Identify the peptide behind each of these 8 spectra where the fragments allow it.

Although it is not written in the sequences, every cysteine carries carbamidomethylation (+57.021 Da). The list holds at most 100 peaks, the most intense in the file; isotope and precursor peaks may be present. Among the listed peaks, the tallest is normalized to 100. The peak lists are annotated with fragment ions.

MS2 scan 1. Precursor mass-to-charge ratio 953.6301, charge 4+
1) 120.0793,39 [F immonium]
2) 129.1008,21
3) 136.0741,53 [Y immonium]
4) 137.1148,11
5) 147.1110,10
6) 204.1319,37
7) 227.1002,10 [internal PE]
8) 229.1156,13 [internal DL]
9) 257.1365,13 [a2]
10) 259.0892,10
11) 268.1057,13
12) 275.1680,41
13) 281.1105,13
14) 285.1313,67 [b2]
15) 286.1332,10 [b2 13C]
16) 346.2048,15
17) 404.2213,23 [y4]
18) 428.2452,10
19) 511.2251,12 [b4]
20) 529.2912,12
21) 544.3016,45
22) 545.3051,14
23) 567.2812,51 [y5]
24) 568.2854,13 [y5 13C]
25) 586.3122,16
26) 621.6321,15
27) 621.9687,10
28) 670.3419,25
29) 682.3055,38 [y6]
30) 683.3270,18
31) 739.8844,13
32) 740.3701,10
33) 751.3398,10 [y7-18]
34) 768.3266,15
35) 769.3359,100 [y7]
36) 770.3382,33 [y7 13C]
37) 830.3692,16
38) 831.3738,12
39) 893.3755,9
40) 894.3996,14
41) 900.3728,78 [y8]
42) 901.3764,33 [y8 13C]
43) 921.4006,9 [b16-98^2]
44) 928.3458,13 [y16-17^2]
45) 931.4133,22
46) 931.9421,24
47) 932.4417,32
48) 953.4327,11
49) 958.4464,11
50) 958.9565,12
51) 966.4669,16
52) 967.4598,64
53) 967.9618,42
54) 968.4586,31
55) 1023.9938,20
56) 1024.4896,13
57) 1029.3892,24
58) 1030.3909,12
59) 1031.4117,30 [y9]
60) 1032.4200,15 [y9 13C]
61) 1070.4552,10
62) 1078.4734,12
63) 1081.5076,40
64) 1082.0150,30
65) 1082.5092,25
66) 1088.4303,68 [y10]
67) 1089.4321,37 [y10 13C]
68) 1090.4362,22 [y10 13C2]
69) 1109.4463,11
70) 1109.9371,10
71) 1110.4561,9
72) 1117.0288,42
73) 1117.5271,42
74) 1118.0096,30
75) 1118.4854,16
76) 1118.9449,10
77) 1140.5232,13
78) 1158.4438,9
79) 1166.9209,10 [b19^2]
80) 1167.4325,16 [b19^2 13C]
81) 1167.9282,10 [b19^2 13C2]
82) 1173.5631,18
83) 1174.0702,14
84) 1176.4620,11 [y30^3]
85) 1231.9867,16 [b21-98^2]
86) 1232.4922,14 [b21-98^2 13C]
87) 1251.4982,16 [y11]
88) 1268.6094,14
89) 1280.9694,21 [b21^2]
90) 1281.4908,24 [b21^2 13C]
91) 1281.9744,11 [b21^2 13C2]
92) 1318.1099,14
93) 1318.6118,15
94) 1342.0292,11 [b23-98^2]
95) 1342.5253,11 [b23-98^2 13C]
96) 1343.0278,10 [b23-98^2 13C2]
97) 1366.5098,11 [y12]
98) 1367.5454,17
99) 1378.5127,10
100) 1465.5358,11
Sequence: FHPEPYGLEDDQRS[Phospho]MGYDDLDYGMMSDYGTAR, near certain, 98%

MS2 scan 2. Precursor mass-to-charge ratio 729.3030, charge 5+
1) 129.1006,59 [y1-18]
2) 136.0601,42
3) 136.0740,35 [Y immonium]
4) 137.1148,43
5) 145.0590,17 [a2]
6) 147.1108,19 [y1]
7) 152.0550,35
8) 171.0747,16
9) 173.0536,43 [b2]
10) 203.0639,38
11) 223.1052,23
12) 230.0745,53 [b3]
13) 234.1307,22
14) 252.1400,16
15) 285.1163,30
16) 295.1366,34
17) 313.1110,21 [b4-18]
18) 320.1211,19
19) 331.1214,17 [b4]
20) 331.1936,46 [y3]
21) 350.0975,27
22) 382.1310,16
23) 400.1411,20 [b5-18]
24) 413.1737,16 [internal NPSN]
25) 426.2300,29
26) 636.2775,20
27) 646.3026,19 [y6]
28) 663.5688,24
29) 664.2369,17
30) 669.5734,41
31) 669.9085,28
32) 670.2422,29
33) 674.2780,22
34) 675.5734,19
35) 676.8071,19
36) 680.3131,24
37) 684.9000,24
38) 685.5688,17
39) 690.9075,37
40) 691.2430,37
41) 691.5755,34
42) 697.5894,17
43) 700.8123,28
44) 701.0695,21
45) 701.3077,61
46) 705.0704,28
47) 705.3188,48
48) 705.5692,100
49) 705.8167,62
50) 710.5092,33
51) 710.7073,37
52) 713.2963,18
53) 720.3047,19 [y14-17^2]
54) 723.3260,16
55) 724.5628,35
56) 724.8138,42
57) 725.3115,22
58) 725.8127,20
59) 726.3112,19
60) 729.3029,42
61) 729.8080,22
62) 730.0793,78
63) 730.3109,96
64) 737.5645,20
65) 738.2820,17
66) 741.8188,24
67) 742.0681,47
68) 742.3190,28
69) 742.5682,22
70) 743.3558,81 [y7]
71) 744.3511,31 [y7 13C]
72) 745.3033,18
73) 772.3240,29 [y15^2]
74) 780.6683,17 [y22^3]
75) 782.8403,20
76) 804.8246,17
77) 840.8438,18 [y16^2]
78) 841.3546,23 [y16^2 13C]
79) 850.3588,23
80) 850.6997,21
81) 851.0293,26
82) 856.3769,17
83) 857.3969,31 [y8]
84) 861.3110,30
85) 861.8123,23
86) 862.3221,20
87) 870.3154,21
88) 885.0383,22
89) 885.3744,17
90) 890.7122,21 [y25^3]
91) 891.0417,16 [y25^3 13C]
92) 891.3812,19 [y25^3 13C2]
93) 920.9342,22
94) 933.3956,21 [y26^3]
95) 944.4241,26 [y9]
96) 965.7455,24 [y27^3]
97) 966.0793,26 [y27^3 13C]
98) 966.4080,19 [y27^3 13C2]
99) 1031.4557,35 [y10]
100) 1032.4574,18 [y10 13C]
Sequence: DGGTSYS[Phospho]PQENSHNHSALHSSNSHSSNPSNNPSK, likely, 80% / DGGTSYSPQENS[Phospho]HNHSALHSSNSHSSNPSNNPSK, long shot, 10% / DGGTS[Phospho]YSPQENSHNHSALHSSNSHSSNPSNNPSK, long shot, 5%

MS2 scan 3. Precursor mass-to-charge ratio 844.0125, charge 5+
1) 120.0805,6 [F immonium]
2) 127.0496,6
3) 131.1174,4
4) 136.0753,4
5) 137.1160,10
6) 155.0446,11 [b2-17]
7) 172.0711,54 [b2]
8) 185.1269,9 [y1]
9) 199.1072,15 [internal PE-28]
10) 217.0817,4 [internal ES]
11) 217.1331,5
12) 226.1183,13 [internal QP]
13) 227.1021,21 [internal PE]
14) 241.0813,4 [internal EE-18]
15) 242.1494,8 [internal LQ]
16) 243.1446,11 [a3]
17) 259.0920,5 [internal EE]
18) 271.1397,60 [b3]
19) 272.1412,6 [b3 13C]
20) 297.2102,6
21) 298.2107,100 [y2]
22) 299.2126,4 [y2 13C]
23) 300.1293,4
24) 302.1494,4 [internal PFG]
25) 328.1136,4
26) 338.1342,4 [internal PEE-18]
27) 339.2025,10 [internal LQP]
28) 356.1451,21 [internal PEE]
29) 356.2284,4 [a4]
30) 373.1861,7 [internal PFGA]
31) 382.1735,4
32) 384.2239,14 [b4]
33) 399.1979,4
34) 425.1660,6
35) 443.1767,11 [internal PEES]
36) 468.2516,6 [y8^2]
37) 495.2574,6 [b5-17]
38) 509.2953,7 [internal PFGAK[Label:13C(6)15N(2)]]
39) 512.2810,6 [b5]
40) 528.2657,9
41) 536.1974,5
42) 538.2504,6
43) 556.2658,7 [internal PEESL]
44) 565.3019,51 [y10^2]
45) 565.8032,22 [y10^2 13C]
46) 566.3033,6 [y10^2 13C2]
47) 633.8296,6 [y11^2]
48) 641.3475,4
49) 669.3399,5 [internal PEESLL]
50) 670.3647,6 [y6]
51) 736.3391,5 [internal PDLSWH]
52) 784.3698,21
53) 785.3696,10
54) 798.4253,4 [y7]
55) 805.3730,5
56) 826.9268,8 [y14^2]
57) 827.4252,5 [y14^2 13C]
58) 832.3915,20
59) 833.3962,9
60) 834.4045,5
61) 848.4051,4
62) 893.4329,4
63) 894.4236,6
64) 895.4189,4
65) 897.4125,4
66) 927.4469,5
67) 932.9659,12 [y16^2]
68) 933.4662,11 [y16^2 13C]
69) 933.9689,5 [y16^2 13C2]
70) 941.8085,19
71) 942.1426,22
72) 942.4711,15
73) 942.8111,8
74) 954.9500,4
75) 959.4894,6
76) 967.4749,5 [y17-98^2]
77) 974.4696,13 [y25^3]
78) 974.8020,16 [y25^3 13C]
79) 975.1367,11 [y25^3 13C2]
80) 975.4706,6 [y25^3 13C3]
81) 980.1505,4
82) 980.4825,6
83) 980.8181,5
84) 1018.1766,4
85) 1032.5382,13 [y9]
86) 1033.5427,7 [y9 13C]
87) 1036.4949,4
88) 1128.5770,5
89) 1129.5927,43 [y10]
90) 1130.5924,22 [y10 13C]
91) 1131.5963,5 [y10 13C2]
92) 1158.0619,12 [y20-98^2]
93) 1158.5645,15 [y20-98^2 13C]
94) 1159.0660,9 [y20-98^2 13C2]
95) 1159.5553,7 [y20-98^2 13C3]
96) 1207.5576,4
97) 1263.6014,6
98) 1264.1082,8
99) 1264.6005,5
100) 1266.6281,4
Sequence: GNVLQPEESLLDPFGAK[Label:13C(6)15N(2)]PFHS[Phospho]PDLSWHPPHQGLSDIR[Label:13C(6)15N(4)], near certain, 98%

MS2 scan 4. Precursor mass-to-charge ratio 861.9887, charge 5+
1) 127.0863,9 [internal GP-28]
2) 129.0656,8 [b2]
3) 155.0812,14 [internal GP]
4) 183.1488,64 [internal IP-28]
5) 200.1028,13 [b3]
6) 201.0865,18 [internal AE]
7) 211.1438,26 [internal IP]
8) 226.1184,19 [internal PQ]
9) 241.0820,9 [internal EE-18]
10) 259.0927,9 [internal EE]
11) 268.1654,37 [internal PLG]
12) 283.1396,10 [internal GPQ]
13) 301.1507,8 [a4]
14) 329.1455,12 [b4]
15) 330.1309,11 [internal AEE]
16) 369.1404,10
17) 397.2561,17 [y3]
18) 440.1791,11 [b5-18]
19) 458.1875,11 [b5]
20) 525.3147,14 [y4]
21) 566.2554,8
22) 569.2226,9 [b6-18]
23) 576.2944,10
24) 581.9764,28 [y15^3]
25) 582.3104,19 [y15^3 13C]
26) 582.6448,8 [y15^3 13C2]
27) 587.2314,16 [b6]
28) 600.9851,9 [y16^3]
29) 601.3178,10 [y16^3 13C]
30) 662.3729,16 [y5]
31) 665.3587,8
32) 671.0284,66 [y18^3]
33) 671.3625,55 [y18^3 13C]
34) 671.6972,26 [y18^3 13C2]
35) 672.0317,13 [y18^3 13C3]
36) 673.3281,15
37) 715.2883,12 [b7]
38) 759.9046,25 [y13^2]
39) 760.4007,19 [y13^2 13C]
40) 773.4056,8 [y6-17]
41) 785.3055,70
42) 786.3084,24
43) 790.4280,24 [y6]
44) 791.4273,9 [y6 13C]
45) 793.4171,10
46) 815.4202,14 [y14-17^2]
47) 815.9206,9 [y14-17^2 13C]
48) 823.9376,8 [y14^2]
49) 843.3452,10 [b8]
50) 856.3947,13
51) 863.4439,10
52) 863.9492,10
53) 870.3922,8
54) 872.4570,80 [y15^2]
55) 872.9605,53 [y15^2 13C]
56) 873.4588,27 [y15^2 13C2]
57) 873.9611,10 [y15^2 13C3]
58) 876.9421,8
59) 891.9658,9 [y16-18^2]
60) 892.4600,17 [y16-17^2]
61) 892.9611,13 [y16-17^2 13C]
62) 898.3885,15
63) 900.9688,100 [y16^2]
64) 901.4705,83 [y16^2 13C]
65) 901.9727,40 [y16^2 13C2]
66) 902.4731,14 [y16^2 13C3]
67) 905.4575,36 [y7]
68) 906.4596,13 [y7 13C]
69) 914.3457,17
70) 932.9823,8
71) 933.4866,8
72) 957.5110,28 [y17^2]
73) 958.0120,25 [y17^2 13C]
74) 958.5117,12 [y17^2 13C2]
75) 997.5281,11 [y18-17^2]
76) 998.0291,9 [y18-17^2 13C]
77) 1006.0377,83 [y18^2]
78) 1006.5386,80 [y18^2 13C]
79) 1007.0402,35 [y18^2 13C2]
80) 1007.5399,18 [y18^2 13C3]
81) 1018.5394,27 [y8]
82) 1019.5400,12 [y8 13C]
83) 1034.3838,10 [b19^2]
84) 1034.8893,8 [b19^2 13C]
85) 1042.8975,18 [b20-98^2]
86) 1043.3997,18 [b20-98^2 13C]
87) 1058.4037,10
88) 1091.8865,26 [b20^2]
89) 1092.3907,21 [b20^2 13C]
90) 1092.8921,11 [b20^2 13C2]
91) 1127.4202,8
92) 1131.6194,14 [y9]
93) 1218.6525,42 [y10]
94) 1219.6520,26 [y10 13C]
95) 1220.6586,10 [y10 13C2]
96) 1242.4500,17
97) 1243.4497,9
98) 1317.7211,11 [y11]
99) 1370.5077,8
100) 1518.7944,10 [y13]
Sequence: GAAEEEQQDS[Phospho]GSEPRGDEDDIPLGPQSNVSLLDQHQHLK, toss-up, 50% / GAAEEEQQDSGS[Phospho]EPRGDEDDIPLGPQSNVSLLDQHQHLK, toss-up, 50%

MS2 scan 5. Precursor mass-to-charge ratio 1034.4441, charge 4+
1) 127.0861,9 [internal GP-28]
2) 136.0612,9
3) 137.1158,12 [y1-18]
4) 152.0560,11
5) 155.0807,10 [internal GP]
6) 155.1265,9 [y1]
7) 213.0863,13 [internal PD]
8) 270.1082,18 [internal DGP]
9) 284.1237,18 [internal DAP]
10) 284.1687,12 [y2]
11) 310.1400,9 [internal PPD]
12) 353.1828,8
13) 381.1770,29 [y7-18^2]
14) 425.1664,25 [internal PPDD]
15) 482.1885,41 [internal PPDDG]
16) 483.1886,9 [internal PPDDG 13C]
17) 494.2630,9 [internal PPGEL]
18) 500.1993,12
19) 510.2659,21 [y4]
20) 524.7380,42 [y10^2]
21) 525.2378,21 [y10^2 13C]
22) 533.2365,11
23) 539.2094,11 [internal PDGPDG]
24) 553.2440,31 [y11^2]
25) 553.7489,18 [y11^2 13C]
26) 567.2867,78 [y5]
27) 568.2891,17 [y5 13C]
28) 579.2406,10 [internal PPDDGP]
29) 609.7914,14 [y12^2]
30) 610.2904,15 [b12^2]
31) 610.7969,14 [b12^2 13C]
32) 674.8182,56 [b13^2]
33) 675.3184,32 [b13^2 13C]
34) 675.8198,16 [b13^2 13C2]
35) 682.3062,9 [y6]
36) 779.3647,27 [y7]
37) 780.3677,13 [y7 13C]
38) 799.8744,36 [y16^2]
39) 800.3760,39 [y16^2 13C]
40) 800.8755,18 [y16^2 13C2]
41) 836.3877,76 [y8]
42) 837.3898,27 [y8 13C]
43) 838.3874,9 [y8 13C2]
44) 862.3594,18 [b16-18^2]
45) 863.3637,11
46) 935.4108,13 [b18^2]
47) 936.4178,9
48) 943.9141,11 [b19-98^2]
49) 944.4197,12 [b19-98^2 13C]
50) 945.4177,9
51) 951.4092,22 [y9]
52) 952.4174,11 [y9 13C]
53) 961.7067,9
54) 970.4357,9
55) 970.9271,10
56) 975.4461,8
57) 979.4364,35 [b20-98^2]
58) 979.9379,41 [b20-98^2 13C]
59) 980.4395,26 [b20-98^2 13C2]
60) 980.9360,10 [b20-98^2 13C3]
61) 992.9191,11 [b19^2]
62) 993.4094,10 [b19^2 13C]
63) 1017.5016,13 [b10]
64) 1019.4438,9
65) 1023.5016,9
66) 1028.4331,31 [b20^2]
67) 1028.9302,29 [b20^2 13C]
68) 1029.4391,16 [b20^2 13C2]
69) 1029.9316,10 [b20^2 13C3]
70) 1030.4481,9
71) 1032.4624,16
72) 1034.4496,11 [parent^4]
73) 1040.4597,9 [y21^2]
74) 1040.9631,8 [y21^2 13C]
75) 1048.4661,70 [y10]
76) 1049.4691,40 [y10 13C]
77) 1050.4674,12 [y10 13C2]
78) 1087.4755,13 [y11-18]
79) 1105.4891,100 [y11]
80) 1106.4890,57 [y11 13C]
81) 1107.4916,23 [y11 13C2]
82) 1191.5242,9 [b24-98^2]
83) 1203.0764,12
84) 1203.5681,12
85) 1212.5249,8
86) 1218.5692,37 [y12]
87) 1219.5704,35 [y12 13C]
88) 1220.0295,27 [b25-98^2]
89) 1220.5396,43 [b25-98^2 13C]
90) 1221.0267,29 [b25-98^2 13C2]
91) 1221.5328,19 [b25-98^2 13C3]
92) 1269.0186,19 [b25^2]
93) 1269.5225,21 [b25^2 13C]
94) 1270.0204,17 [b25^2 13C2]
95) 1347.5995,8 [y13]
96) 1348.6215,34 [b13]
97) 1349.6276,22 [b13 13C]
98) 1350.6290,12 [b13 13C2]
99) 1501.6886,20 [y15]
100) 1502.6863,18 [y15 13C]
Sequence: K[Label:13C(6)15N(2)]EELR[Label:13C(6)15N(4)]GGGGDMAEPS[Phospho]EAGDAPPDDGPPGELGPDGPDGPEEK[Label:13C(6)15N(2)], near certain, 99%

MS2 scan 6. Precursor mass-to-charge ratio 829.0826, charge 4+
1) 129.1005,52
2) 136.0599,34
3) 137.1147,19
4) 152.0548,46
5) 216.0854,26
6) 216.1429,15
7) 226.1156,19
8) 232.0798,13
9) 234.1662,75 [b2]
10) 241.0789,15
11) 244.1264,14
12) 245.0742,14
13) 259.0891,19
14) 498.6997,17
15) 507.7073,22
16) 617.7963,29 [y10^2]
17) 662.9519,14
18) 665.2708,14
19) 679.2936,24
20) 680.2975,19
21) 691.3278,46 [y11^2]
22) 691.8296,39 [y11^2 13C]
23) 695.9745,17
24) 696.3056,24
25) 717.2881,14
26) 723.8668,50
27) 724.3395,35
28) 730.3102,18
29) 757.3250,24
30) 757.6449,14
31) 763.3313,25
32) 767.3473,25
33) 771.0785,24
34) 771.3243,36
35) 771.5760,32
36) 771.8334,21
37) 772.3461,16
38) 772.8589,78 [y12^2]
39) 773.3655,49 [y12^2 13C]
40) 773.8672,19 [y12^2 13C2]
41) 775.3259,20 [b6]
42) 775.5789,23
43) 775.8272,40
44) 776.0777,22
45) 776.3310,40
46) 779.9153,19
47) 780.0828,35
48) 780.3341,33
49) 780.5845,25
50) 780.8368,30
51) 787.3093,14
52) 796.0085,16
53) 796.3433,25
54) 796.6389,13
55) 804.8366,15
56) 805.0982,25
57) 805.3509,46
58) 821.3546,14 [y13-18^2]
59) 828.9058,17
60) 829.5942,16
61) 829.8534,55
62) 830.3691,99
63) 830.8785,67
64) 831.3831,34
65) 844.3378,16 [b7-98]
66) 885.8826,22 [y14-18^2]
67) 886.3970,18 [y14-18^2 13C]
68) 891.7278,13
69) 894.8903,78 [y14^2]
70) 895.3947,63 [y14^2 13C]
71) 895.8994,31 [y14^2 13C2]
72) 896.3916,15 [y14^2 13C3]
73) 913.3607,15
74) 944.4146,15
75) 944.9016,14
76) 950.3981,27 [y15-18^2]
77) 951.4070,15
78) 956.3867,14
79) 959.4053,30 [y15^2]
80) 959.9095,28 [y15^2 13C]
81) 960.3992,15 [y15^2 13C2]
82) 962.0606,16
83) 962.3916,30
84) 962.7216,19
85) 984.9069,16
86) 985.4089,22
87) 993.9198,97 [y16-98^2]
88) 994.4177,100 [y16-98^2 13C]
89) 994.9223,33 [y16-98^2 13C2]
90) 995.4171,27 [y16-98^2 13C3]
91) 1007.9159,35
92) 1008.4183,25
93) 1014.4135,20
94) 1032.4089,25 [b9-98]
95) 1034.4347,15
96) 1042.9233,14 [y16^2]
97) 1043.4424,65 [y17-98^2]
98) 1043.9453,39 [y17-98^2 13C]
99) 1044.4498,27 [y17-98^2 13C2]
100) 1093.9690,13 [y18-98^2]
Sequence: K[Label:13C(6)15N(2)]PHDCES[Phospho]STVS[Phospho]EEDYFSSHR[Label:13C(6)15N(4)]DELQSR[Label:13C(6)15N(4)], toss-up, 55% / K[Label:13C(6)15N(2)]PHDCESS[Phospho]TVS[Phospho]EEDYFSSHR[Label:13C(6)15N(4)]DELQSR[Label:13C(6)15N(4)], toss-up, 40%

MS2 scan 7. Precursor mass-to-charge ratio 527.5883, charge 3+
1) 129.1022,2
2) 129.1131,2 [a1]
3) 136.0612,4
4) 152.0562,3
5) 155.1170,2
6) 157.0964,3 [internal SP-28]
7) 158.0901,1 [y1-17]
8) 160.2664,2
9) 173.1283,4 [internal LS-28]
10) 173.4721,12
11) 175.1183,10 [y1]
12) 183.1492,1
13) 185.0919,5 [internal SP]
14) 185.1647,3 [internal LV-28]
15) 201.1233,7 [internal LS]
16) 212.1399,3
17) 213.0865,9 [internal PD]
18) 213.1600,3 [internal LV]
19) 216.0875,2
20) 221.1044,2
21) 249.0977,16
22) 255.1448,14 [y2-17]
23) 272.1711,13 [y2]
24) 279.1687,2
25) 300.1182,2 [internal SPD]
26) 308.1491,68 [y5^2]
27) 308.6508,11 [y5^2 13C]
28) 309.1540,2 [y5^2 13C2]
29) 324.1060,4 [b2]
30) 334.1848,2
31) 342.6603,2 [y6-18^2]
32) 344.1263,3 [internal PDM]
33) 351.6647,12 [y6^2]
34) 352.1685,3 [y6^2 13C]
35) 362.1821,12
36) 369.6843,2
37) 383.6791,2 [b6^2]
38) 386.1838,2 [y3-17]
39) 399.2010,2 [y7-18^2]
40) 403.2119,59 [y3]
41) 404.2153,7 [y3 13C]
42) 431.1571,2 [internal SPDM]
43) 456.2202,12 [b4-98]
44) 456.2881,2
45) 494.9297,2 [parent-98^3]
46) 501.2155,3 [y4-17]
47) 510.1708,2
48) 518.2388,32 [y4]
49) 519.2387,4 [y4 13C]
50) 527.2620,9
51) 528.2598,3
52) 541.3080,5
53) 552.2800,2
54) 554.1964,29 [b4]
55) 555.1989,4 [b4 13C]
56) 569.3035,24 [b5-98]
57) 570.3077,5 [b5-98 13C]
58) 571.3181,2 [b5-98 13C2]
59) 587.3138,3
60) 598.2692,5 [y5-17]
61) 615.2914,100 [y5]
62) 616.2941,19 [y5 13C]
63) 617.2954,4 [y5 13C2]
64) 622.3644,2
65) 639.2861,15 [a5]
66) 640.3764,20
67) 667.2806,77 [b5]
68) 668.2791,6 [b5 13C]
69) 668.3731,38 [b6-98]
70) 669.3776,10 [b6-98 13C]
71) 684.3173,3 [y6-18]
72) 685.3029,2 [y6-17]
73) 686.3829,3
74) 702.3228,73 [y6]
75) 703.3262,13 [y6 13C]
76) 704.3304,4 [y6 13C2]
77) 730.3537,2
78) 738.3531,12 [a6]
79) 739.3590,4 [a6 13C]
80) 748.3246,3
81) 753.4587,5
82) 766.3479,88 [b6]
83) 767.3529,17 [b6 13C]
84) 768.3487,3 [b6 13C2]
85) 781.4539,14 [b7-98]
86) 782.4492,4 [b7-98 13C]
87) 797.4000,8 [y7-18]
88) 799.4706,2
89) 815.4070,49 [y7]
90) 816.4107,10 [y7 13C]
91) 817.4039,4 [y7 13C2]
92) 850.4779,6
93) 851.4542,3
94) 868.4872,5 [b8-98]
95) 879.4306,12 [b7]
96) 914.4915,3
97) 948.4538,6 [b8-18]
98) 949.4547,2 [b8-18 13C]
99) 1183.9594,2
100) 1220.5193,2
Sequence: RS[Phospho]TELVLSPDMPR, very likely, 90% / RST[Phospho]ELVLSPDMPR, long shot, 5%

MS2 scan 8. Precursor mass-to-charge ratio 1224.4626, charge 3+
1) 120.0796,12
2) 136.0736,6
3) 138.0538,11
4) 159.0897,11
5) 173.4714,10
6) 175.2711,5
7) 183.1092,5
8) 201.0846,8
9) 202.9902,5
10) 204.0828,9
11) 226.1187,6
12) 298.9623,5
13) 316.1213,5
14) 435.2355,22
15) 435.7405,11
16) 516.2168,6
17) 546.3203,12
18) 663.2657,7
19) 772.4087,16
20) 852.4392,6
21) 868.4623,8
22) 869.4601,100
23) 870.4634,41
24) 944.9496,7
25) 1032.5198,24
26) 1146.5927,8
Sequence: unidentified

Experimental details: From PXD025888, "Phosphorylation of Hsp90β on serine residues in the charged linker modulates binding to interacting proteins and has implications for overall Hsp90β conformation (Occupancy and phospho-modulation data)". The sample was taken from Homo sapiens. Measurements were performed with Orbitrap Fusion as the instrument.